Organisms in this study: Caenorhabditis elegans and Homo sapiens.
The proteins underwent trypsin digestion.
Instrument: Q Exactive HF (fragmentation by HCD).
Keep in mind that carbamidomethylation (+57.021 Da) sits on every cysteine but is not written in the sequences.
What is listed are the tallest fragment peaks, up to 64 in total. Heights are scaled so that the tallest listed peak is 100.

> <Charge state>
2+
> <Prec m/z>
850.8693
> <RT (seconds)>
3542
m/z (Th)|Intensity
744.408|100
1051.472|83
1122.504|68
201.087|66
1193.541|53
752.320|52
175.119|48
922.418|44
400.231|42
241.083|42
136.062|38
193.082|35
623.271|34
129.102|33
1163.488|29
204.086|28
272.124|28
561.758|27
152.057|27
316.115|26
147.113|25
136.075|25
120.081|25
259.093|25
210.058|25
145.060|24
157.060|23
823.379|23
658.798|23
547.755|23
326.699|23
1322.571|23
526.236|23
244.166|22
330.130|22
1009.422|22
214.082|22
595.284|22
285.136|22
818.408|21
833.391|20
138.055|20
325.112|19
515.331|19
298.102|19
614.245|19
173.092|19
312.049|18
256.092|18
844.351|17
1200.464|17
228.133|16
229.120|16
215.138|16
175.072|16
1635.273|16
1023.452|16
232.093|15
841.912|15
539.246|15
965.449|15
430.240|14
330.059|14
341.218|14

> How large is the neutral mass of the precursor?
Neutral mass: 1699.724 Da; formula: (m/z − 1.00728) × 2.

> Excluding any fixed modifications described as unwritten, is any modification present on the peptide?
No.

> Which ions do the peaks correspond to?
y2-H2O 175.07, y2 193.08, b2 229.12, y3-H2O 232.09, internal AEA 272.12, internal DEA-H2O 298.10, internal DEA 316.12, internal AEE 330.13, b10^2 526.24, b11^2 561.76, a6 595.28, b6 623.27, b7 752.32, b8-H2O 833.39, b9 922.42, b10 1051.47, b11 1122.50, b12 1193.54, b13 1322.57

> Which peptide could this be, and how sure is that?
IDEAGHEVAEAAEEGSS, 0.99

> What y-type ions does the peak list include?
y2.

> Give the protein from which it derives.
Dauer Up-Regulated (dur-1, H9G2U4, Caenorhabditis elegans), residues 376 to 392.

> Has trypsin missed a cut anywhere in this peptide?
No site was missed.